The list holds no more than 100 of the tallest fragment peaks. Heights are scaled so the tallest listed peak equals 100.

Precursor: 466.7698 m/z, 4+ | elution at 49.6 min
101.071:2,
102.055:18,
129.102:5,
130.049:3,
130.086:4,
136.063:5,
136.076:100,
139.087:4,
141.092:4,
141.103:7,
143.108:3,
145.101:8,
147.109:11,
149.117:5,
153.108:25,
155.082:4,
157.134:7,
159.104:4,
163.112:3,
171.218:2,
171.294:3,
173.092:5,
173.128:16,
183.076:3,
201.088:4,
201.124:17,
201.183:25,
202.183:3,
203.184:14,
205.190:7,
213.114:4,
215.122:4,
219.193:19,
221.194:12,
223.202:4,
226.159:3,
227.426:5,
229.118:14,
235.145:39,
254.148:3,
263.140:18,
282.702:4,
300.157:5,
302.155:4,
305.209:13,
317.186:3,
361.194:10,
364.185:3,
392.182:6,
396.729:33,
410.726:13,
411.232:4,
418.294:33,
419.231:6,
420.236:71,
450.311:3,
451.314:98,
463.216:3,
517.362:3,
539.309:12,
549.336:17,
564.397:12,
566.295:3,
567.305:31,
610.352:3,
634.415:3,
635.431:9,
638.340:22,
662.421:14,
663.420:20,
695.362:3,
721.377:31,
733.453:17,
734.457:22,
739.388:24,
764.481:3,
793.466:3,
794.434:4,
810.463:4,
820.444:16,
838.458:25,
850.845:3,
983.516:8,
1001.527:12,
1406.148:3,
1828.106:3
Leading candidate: [iTRAQ8plex]-DFATVYVEAIK[iTRAQ8plex]
Match confidence: 0.99
Formula: C73[13C]14H138N18[15N]2O24
Calculated monoisotopic mass: 1863.0603 Da
Precursor error: -5.5 ppm
Precursor neutral mass: 1863.050 Da
Peak assignments:
mz,ion
102.055,Imm-E
136.076,Imm-Y
155.082,internal AT-H2O
173.092,internal AT
173.128,internal TV-CO
201.124,internal TV
226.159,y1(2+)
229.118,internal VE
282.702,y2(2+)
305.209,cleaved tag
364.185,internal TVY
420.236,b1
451.314,y1
463.216,internal YVEA
539.309,a2
564.397,y2
567.305,b2
610.352,a3
635.431,y3
638.340,b3
721.377,b4-H2O
739.388,b4
764.481,y4
810.463,a5
820.444,b5-H2O
838.458,b5
983.516,b6-H2O
1001.527,b6

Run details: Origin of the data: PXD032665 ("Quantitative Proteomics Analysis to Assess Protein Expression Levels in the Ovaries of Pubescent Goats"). Source organism: Capra hircus. Conditions of this sample: strain: Anhui white goat; material: ovary; itraq mix: prepubertal and pubertal ovaries. Peptides were produced with trypsin as the protease. Instrument used: Q Exactive HF.